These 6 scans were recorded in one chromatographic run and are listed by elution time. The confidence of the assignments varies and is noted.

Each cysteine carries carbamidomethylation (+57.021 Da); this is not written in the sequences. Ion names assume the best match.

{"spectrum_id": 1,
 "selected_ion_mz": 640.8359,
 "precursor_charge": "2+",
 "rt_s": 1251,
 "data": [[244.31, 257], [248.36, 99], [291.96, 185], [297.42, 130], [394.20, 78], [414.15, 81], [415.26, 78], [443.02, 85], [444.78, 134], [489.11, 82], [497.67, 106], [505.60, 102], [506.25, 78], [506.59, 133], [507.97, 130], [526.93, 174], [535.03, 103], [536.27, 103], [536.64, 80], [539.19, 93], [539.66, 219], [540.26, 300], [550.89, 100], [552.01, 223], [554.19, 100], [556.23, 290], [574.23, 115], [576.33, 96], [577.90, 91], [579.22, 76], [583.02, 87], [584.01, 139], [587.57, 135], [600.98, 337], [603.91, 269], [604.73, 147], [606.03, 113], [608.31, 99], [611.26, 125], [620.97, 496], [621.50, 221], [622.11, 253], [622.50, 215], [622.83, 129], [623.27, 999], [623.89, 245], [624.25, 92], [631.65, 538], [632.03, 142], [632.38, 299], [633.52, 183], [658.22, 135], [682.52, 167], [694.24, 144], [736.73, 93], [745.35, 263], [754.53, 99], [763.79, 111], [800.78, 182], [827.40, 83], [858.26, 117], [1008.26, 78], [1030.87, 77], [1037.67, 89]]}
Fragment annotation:
y2 +PK: 244.31
y6: 658.22
y7 +S: 745.35
y8 +L: 858.26
b5: 536.27
b6 +S: 623.27
b10: 1037.67
p-H2O++: 631.65
Putative IDs:
  LAHTLSQDGNPK, almost certain, 99%
Monoisotopic mass: 1279.6521 Da; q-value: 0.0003; Neutral mass: 1279.657 Da

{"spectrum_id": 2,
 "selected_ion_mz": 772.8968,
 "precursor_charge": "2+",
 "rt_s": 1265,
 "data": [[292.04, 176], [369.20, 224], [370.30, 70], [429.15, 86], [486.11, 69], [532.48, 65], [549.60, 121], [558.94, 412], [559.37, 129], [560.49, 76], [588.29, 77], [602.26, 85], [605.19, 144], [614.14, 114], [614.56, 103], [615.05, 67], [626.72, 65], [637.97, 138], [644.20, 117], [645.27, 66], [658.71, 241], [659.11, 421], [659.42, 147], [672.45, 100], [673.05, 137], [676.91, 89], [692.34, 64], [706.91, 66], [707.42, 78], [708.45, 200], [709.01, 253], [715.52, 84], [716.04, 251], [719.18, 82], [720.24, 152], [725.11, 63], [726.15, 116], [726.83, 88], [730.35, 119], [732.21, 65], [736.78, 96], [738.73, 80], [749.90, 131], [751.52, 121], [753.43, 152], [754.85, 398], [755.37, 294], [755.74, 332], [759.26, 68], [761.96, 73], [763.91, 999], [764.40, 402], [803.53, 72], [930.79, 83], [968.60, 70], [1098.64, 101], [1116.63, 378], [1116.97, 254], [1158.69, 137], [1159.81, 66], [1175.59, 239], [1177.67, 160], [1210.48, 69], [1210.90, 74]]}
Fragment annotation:
y7: 803.53
y10 +PDT: 1116.63
y10++: 558.94
y12++ +VE: 673.05
y13++ +A: 708.45
b4: 429.15
y10-H2O: 1098.64
b9-NH3: 968.60
b11-H2O: 1210.48
p-H2O++: 763.91
Putative IDs:
  EAVEPDTKDKDGLK, highly likely, 90%
Monoisotopic mass: 1543.7730 Da; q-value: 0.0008; Neutral mass: 1543.779 Da

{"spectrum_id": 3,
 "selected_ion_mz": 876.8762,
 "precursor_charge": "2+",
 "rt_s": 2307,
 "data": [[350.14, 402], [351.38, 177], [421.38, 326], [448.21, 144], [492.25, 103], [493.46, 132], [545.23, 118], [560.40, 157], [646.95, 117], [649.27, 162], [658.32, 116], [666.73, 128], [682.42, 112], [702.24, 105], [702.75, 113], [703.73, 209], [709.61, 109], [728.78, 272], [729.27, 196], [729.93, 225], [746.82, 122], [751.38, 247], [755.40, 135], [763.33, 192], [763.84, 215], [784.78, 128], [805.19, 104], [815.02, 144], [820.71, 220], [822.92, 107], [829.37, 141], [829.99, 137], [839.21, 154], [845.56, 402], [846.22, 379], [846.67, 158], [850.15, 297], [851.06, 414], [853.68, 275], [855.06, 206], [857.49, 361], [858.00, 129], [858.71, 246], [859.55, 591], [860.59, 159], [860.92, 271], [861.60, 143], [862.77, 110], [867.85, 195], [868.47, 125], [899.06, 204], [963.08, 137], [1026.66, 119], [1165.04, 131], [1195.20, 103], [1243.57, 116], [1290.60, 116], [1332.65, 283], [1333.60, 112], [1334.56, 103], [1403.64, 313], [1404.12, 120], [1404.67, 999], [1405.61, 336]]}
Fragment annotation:
y3 +PAY: 350.14
y4 +A: 421.38
y5 +A: 492.25
b11: 1332.65
b12 +A: 1403.64
b10-H2O: 1243.57
p-H2O++: 867.85
b11 13C: 1333.60
Putative IDs:
  CQENKEEDDLAAPAY, about even, 60%
Neutral mass: 1751.738 Da

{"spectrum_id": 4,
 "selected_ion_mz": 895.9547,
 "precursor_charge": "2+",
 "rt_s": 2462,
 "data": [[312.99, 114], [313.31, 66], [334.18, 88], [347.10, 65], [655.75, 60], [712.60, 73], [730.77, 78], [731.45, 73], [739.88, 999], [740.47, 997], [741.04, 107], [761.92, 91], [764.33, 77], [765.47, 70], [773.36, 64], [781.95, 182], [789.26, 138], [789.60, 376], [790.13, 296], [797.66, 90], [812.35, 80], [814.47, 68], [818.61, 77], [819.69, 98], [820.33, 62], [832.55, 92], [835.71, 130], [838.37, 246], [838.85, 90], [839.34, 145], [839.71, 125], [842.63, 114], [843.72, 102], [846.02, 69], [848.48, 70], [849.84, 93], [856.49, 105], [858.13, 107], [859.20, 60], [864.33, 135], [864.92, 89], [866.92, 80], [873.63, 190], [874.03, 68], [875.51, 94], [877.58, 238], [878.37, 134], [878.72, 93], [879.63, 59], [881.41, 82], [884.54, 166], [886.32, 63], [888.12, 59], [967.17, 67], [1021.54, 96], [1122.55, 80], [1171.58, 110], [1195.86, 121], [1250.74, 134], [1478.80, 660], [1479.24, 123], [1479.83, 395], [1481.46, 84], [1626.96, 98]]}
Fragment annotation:
y8: 820.33
y11 +QSS: 1122.55
y12 +Q: 1250.74
y14 +PM: 1478.80
y14++: 739.88
y15++ +V: 789.60
y16++ +V: 838.85
b3 +NVV: 313.31
b7: 797.66
b8 +S: 884.54
b11 +SVT: 1171.58
b16-H2O: 1626.96
a8: 856.49
Putative IDs:
  NVVPMQQSSVTSASLDK, almost certain, 99%
Monoisotopic mass: 1789.8880 Da; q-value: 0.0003; Neutral mass: 1789.895 Da

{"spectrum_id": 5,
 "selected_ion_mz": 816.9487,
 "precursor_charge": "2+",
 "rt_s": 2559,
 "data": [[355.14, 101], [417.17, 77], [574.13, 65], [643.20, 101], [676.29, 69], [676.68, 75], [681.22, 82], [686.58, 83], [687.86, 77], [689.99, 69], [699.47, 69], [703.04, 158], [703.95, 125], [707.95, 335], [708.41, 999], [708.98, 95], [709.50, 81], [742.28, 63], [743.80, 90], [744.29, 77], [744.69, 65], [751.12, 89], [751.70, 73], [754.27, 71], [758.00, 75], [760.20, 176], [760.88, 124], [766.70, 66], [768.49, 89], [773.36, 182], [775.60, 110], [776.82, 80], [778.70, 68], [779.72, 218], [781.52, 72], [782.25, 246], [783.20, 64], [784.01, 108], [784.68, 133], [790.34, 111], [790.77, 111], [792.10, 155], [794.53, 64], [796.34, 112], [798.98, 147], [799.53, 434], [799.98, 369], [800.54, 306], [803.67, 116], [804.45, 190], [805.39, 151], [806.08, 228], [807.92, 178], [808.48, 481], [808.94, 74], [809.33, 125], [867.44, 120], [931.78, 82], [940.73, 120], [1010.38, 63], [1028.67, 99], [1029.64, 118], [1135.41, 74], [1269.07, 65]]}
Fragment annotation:
y8: 931.78
y9 +P: 1028.67
y13++: 707.95
b4: 417.17
y14++ or b14++: 743.80
p-H2O++: 807.92
Putative IDs:
  FAPTTSPLSIEKDVK, highly likely, 90%
Monoisotopic mass: 1631.8770 Da; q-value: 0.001; Neutral mass: 1631.883 Da

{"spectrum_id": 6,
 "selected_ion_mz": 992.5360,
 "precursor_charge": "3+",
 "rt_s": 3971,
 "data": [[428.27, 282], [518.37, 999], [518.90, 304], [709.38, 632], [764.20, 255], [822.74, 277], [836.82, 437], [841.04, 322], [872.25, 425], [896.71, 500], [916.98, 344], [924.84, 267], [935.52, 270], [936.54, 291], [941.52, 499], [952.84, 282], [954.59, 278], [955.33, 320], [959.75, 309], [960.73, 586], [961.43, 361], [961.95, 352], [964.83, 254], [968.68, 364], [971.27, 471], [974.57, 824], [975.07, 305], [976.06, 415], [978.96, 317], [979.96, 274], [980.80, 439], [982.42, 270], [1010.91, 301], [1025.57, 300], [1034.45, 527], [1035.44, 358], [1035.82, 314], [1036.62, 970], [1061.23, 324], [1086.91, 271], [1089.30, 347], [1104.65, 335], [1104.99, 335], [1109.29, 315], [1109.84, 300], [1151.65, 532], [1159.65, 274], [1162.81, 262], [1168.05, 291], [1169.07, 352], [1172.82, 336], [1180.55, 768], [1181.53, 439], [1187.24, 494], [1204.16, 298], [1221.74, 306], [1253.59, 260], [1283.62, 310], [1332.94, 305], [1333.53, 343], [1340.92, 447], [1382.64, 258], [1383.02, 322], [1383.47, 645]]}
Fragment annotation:
y13: 1221.74
y15++ +PV: 709.38
y17++ +NL: 822.74
y18++ +F: 896.71
y19++ +Q: 960.73
y23++: 1168.05
y26++ +DDV: 1332.94
y27++ +V: 1382.64
b18++: 971.27
Putative IDs:
  IVVDDVQSLSQFNLPVSVPGAPHLAASSK, highly likely, 90%
Monoisotopic mass: 2974.5764 Da; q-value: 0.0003; Neutral mass: 2974.586 Da

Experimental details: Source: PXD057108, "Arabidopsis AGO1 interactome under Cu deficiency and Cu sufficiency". Taxonomy: Arabidopsis thaliana. Conditions of this sample: strain: Col-0; material: seedlings; time: 12 days growth; extract: Strep-Tactin affinity purification of TST-AGO1 complexes. Proteins were proteolysed with trypsin. MS2 spectra: CID, acquired on Orbitrap Fusion. MS2 resolution: low (0.5 m/z tolerance).